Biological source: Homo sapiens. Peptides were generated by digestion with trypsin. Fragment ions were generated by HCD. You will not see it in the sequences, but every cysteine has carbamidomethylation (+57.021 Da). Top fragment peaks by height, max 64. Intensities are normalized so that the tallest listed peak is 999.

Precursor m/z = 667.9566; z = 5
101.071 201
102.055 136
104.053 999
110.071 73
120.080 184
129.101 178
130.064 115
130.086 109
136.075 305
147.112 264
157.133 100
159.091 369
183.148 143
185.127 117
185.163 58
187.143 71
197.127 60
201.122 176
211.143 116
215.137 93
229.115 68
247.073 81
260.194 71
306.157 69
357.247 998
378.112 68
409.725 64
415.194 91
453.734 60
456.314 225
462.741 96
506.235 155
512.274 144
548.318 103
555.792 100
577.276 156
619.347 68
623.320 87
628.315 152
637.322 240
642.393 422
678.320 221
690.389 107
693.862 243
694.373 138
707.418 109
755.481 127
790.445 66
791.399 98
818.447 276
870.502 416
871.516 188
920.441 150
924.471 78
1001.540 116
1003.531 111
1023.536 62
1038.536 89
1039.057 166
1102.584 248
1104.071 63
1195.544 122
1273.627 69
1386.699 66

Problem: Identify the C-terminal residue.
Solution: Lysine, written K.

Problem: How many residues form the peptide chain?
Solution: It has 29 residues.

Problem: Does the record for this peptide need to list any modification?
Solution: Negative.

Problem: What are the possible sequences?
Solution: {"LTDKHETVVSYLPLSHIAAQMMDIWVPIK": 0.99}

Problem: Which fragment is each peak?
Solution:
147.11  y1
260.19  y2
357.25  y3
456.31  y4
642.39  y5
755.48  y6
870.50  y7
1001.54  y8
215.14  b2
924.47  b8
462.74  b8²⁺
1023.54  b9
512.27  b9²⁺
555.79  b10²⁺
1273.63  b11
637.32  b11²⁺
1386.70  b12
693.86  b12²⁺
1102.58  b20²⁺
129.10  y1-H2O
130.09  y1-NH3
197.13  b2-H2O
453.73  b8-H2O²⁺
628.32  b11-H2O²⁺
187.14  a2
157.13  int. IA-CO
183.15  int. LP-CO
185.13  int. IA
201.12  int. TV
211.14  int. LP
229.12  int. DI
247.07  int. MD
378.11  int. MMD
415.19  int. DIW
548.32  int. PLSHI
619.35  int. PLSHIA
101.07  immonium Q
102.06  immonium E
104.05  immonium M
110.07  immonium H
136.08  immonium Y
159.09  immonium W